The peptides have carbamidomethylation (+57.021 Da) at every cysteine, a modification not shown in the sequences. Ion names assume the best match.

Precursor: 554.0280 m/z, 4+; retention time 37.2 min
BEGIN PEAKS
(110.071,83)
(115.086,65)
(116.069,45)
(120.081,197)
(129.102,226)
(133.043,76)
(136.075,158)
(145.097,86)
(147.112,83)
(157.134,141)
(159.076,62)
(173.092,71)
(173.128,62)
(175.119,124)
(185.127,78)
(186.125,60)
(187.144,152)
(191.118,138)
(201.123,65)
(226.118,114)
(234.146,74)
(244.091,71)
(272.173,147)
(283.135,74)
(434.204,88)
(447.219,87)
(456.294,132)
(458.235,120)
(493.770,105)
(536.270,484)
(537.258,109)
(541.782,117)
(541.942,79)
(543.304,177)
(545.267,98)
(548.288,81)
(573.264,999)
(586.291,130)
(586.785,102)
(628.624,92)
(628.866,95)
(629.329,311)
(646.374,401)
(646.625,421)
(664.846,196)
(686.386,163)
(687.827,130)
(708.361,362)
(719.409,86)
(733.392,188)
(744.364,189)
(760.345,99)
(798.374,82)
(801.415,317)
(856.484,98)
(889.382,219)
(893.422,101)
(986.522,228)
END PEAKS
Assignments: b5 = 573.264, y14(2+) = 708.361, y7 = 801.415, y12(2+) = 629.329, y9 = 986.522, b2-NH3(2+) = 120.081, y13(2+) = 664.846, y10(2+) = 543.304, y6 = 686.386, y2 = 272.173, int. AL-CO = 157.134, y4 = 456.294, y1 = 175.119, b4 = 458.235, int. PQ = 226.118, y9(2+) = 493.770, a5 = 545.267, b8-H2O(2+) = 434.204, b7 = 798.374, int. AL = 185.127, int. AGD = 244.091, int. SA = 159.076, int. GK = 186.125
Best candidate: RVSDDPQSAGDVGKDTEALPR (prob. 0.99)
Mods: none
Chemical formula: C90H149N29O36
Theoretical neutral mass: 2212.0720 Da
Mass error: +4.9 ppm
Cleavages seen: 12 of 20
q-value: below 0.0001
Protein: Uncharacterized protein (TGME49_214600, S8G4F0)
Taxon: Toxoplasma gondii
Neutral mass: 2212.083 Da

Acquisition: The sample was prepared from Toxoplasma gondii ME49. The sample: strain: ME49; extract: in-gel tryptic digest. Protease: trypsin. Which instrument? Orbitrap Eclipse.